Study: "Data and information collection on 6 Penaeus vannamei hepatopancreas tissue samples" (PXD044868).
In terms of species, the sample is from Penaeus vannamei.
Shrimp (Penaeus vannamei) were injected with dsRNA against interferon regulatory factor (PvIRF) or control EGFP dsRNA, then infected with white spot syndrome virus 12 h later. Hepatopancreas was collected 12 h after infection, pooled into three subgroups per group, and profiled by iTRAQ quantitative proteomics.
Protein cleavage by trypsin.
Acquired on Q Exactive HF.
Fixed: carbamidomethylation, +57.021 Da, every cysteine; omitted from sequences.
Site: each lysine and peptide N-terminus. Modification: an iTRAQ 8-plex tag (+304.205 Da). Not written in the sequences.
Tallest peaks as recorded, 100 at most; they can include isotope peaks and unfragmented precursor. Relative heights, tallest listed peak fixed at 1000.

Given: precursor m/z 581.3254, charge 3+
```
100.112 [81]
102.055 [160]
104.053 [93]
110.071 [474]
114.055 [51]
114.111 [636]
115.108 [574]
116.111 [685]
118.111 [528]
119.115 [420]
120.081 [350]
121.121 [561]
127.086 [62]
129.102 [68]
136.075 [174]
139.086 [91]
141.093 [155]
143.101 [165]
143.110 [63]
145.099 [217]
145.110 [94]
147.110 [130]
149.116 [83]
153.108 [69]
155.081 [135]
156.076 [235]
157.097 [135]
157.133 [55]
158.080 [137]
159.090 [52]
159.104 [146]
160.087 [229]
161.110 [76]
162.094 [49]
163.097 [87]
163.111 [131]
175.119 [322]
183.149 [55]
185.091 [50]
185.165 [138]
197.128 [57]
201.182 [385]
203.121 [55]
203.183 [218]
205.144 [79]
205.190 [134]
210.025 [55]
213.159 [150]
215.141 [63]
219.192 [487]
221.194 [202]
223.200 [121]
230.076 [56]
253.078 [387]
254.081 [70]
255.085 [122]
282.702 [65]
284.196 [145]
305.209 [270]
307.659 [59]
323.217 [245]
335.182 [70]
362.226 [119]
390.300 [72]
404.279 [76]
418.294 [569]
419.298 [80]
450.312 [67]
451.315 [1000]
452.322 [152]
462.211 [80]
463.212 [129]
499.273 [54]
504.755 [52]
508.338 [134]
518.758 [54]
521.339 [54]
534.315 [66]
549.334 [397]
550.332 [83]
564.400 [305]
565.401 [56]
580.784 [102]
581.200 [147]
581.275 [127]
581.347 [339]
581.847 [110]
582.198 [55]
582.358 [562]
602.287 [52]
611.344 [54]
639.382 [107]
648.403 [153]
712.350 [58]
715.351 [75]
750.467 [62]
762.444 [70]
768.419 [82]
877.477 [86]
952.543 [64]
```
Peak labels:
451.315 → y1
564.400 → y2
282.702 → y2^2
750.467 → y4
418.294 → b1
549.334 → b2
648.403 → b3
762.444 → b4
877.477 → b5
390.300 → a1
521.339 → a2
102.055 → immonium E
104.053 → immonium M
305.209 → cleaved tag
114.111 → reporter
115.108 → reporter
116.111 → reporter
118.111 → reporter
119.115 → reporter
121.121 → reporter
419.298 → b1 M+1
452.322 → y1 M+1
565.401 → y2 M+1
Possible sequences:
1. IMVNDN[Deamidated]GELK: near certain
PTMs: deamidation on N6; Elemental formula: C61[13C]14H128N18[15N]2O24S; Calculated monoisotopic mass: 1740.9541 Da; Precursor error: +0.1 ppm; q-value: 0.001; Protein: Dystroglycan 1 (C7M84_010936, A0A3R7M210); Residues: 802-811; Organism: Penaeus vannamei; Precursor neutral mass: 1740.954 Da